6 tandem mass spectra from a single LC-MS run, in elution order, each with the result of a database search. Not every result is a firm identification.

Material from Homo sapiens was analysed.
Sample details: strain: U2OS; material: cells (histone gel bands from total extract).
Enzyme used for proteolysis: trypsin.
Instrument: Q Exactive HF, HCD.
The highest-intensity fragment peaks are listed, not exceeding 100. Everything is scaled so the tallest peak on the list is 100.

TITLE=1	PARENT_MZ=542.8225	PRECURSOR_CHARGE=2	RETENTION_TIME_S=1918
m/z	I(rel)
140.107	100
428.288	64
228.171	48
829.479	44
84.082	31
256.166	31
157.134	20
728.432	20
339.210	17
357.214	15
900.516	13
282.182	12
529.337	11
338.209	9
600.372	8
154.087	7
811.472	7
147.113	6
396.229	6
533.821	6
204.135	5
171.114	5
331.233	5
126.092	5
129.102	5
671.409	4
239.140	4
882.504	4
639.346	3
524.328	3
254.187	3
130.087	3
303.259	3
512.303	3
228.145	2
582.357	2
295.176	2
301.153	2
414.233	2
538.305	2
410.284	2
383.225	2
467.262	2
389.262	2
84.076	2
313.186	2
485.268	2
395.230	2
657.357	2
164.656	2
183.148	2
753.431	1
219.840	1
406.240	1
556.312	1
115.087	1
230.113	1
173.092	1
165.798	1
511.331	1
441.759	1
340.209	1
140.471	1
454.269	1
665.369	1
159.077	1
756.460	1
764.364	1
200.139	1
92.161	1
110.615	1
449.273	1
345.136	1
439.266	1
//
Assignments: 147.113 -> y(1), 331.233 -> y(2), 428.288 -> y(3), 529.337 -> y(4), 600.372 -> y(5), 671.409 -> y(6), 728.432 -> y(7), 829.479 -> y(8), 900.516 -> y(9), 256.166 -> b(2), 357.214 -> b(3), 414.233 -> b(4), 485.268 -> b(5), 556.312 -> b(6), 657.357 -> b(7), 129.102 -> y(1)-H2O, 130.087 -> y(1)-NH3, 582.357 -> y(5)-H2O, 811.472 -> y(8)-H2O, 406.240 -> y(8)-H2O++, 882.504 -> y(9)-H2O, 441.759 -> y(9)-H2O++, 239.140 -> b(2)-NH3, 467.262 -> b(5)-H2O, 538.305 -> b(6)-H2O, 639.346 -> b(7)-H2O, 157.134 -> a(1), 228.171 -> a(2), 533.821 -> precursor-H2O++, 159.077 -> int(TG), 173.092 -> int(AT), 230.113 -> int(ATG), 254.187 -> int(PK(prop)-CO), 282.182 -> int(PK(prop)), 301.153 -> int(ATGA), 454.269 -> int(ATPK(prop)), 84.082 -> immonium K-NH3
Leading candidate: K(prop)ATGAATPK(prop)K
Confidence: 85%
Also possible: (prop)-KATGAATPK(prop)K (prob. 5%)
These differ only in where the modification sits.

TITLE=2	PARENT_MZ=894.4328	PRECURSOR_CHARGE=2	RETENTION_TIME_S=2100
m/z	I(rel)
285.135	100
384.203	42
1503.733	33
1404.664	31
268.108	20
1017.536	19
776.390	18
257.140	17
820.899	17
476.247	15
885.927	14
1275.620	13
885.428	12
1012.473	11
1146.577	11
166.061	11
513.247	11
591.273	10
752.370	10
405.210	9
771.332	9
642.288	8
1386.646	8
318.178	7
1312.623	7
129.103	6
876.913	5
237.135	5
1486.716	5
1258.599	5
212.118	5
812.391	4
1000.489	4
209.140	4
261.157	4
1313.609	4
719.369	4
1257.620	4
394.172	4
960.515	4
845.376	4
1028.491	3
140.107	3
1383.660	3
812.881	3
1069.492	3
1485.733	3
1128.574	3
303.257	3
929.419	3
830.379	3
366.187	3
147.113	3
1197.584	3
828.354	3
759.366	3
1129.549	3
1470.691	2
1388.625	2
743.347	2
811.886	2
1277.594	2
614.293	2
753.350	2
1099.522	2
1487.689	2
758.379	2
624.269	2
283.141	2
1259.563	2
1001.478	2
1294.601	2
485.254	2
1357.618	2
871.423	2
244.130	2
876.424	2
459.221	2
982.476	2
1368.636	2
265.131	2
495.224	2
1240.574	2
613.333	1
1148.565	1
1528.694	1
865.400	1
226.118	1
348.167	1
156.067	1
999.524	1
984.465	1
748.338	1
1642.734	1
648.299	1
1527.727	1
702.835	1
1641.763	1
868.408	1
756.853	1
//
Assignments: 147.113 -> y(1), 261.157 -> y(2), 318.178 -> y(3), 405.210 -> y(4), 476.247 -> y(5), 591.273 -> y(6), 719.369 -> y(7), 776.390 -> y(8), 960.515 -> y(9), 1017.536 -> y(10), 1146.577 -> y(11), 1275.620 -> y(12), 1404.664 -> y(13), 702.835 -> y(13)++, 1503.733 -> y(14), 752.370 -> y(14)++, 820.899 -> y(15)++, 285.135 -> b(2), 384.203 -> b(3), 513.247 -> b(4), 642.288 -> b(5), 771.332 -> b(6), 828.354 -> b(7), 1012.473 -> b(8), 1069.492 -> b(9), 1197.584 -> b(10), 1312.623 -> b(11), 1383.660 -> b(12), 1470.691 -> b(13), 1641.763 -> b(15), 129.103 -> y(1)-H2O, 244.130 -> y(2)-NH3, 459.221 -> y(5)-NH3, 758.379 -> y(8)-H2O, 759.366 -> y(8)-NH3, 999.524 -> y(10)-H2O, 1128.574 -> y(11)-H2O, 1129.549 -> y(11)-NH3, 1257.620 -> y(12)-H2O, 1258.599 -> y(12)-NH3, 1386.646 -> y(13)-H2O, 1485.733 -> y(14)-H2O, 1486.716 -> y(14)-NH3, 811.886 -> y(15)-H2O++, 812.391 -> y(15)-NH3++, 1294.601 -> b(11)-H2O, 648.299 -> b(11)-NH3++, 257.140 -> a(2), 485.254 -> a(4), 614.293 -> a(5), 885.428 -> precursor-H2O++, 885.927 -> precursor-NH3++, 209.140 -> int(HV-CO), 237.135 -> int(HV), 495.224 -> int(HVEE)
Leading candidate: FHVEEEGK(prop)GKDASGNK
Confidence: 90%

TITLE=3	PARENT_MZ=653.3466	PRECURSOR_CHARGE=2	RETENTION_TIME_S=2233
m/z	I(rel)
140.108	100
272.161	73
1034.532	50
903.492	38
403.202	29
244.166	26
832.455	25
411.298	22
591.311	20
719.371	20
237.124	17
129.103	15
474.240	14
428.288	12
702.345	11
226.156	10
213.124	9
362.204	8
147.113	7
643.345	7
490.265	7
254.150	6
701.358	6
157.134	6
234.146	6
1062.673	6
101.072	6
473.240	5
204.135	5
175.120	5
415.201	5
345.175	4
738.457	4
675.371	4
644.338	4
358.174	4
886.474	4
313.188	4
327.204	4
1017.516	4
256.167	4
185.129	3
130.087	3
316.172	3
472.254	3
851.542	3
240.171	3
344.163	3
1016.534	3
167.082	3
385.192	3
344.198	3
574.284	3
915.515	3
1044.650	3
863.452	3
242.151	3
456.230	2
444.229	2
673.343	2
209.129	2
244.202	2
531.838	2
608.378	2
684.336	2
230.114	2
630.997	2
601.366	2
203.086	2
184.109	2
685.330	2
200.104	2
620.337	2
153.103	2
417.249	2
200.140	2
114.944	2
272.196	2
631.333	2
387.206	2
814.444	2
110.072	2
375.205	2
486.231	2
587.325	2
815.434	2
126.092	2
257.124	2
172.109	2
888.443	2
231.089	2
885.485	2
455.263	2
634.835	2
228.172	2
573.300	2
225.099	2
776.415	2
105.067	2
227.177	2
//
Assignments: 147.113 -> y(1), 234.146 -> y(2), 362.204 -> y(3), 490.265 -> y(4), 591.311 -> y(5), 719.371 -> y(6), 832.455 -> y(7), 903.492 -> y(8), 1034.532 -> y(9), 272.161 -> b(2), 403.202 -> b(3), 474.240 -> b(4), 587.325 -> b(5), 129.103 -> y(1)-H2O, 130.087 -> y(1)-NH3, 345.175 -> y(3)-NH3, 472.254 -> y(4)-H2O, 473.240 -> y(4)-NH3, 573.300 -> y(5)-H2O, 574.284 -> y(5)-NH3, 701.358 -> y(6)-H2O, 702.345 -> y(6)-NH3, 814.444 -> y(7)-H2O, 815.434 -> y(7)-NH3, 885.485 -> y(8)-H2O, 886.474 -> y(8)-NH3, 1017.516 -> y(9)-NH3, 254.150 -> b(2)-H2O, 385.192 -> b(3)-H2O, 456.230 -> b(4)-H2O, 244.166 -> a(2), 375.205 -> a(3), 644.338 -> precursor-H2O++, 157.134 -> int(AI-CO), 185.129 -> int(AI), 203.086 -> int(MA), 230.114 -> int(QT), 242.151 -> int(IQ), 257.124 -> int(QQ), 313.188 -> int(AIQ), 316.172 -> int(K(prop)M), 358.174 -> int(QTQ), 387.206 -> int(K(prop)MA), 444.229 -> int(MAIQ), 486.231 -> int(QTQQ), 101.072 -> immonium Q
Leading candidate: SK(prop)MAIQTQQSK
Confidence: 90%

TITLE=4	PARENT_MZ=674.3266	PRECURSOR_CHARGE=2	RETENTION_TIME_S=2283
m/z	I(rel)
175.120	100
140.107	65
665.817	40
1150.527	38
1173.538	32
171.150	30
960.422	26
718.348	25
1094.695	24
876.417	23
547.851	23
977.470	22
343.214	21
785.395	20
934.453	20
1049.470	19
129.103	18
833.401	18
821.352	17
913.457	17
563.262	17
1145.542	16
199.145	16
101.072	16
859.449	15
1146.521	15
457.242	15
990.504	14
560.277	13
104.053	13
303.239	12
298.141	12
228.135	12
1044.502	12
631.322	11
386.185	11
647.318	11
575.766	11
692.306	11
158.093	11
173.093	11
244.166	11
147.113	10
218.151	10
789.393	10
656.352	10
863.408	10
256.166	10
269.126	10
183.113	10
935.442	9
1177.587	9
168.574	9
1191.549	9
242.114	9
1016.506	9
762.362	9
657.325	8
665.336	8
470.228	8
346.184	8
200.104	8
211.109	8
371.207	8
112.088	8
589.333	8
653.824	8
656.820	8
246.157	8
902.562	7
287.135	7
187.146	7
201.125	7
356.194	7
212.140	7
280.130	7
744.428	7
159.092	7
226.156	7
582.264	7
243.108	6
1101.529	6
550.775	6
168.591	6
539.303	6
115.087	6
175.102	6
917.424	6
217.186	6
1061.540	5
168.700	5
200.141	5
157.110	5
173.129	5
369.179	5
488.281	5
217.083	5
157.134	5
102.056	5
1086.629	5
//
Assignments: 175.120 -> y(1), 563.262 -> y(4), 692.306 -> y(5), 821.352 -> y(6), 582.264 -> y(8)++, 371.207 -> b(2), 656.352 -> b(4), 785.395 -> b(5), 913.457 -> b(6), 1044.502 -> b(7), 1173.538 -> b(8), 157.110 -> y(1)-H2O, 158.093 -> y(1)-NH3, 287.135 -> y(2)-NH3, 960.422 -> y(7)-NH3, 157.134 -> a(1), 343.214 -> a(2), 1016.506 -> a(7), 1145.542 -> a(8), 665.817 -> precursor-NH3++, 101.072 -> immonium Q, 102.056 -> immonium E, 104.053 -> immonium M, 112.088 -> immonium R-NH3, 159.092 -> immonium W
Leading candidate: K(prop)WREEQMER
Confidence: 90%

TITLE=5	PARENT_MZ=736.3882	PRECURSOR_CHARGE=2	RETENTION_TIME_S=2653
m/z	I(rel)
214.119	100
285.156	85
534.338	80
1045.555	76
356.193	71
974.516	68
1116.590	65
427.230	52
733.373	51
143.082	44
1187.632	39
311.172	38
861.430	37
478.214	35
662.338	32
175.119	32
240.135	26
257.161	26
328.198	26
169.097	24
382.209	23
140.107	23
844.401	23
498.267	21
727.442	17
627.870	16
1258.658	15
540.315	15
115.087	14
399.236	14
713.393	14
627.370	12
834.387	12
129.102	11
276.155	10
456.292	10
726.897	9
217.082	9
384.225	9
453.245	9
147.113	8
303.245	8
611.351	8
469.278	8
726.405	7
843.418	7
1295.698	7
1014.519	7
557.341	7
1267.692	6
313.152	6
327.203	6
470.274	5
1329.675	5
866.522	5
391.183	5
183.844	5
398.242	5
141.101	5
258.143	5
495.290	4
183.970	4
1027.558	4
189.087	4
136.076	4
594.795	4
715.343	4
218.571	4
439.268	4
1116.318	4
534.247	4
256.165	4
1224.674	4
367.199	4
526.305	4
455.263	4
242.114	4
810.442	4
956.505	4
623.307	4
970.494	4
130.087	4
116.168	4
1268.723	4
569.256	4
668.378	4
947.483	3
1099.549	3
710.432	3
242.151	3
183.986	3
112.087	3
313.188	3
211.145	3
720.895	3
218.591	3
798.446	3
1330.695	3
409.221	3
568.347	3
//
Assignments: 147.113 -> y(1), 276.155 -> y(2), 391.183 -> y(3), 478.214 -> y(4), 662.338 -> y(5), 733.373 -> y(6), 861.430 -> y(7), 974.516 -> y(8), 1045.555 -> y(9), 1116.590 -> y(10), 1187.632 -> y(11), 1258.658 -> y(12), 143.082 -> b(2), 214.119 -> b(3), 285.156 -> b(4), 356.193 -> b(5), 427.230 -> b(6), 498.267 -> b(7), 611.351 -> b(8), 810.442 -> b(10), 129.102 -> y(1)-H2O, 130.087 -> y(1)-NH3, 258.143 -> y(2)-H2O, 843.418 -> y(7)-H2O, 844.401 -> y(7)-NH3, 956.505 -> y(8)-H2O, 409.221 -> b(6)-H2O, 115.087 -> a(2), 257.161 -> a(4), 328.198 -> a(5), 399.236 -> a(6), 470.274 -> a(7), 242.151 -> int(LQ), 256.165 -> int(AK(prop)), 313.188 -> int(ALQ), 327.203 -> int(AAAL), 384.225 -> int(QAK(prop))
Leading candidate: AAAAAAALQAK(prop)SDEK
Confidence: 90%

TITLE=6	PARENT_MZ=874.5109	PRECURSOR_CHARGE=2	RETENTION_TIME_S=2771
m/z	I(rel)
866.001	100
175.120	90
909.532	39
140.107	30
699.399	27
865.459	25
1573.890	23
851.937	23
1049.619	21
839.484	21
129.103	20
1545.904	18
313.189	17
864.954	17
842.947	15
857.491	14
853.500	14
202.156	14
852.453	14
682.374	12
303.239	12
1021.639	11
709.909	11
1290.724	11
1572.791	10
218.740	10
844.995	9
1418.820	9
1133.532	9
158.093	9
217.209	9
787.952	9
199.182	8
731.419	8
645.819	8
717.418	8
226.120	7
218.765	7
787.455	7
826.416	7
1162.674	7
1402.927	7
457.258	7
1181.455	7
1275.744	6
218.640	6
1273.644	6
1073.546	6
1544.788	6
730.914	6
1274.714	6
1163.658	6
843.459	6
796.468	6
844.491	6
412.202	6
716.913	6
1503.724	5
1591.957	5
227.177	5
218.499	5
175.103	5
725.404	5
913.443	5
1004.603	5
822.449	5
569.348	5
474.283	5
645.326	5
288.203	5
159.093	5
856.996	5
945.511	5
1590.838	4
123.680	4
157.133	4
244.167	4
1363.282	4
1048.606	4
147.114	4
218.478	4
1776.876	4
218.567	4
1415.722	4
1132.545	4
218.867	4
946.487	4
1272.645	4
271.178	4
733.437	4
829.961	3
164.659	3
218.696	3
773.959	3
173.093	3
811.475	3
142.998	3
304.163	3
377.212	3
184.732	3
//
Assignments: 175.120 -> y(1), 288.203 -> y(2), 474.283 -> y(3), 699.399 -> y(5), 909.532 -> y(7), 313.189 -> b(2), 569.348 -> b(4), 839.484 -> b(6), 1049.619 -> b(8), 1274.714 -> b(10), 730.914 -> b(11)++, 1573.890 -> b(12), 787.455 -> b(12)++, 158.093 -> y(1)-NH3, 271.178 -> y(2)-NH3, 457.258 -> y(3)-NH3, 682.374 -> y(5)-NH3, 1048.606 -> y(8)-NH3, 1290.724 -> y(10)-NH3, 1418.820 -> y(11)-NH3, 709.909 -> y(11)-NH3++, 822.449 -> b(6)-NH3, 157.133 -> a(1), 1545.904 -> a(12), 866.001 -> precursor-NH3++, 226.120 -> int(PQ), 412.202 -> int(PQW), 159.093 -> immonium W, 731.419 -> b(11)++ M+1, 787.952 -> b(12)++ M+1
Leading candidate: K(prop)QKQNRPIPQWIR
Confidence: 75%
Also possible: KQK(prop)QNRPIPQWIR (prob. 10%); another sequence or form (prob. 15%)
These differ only in where the modification sits.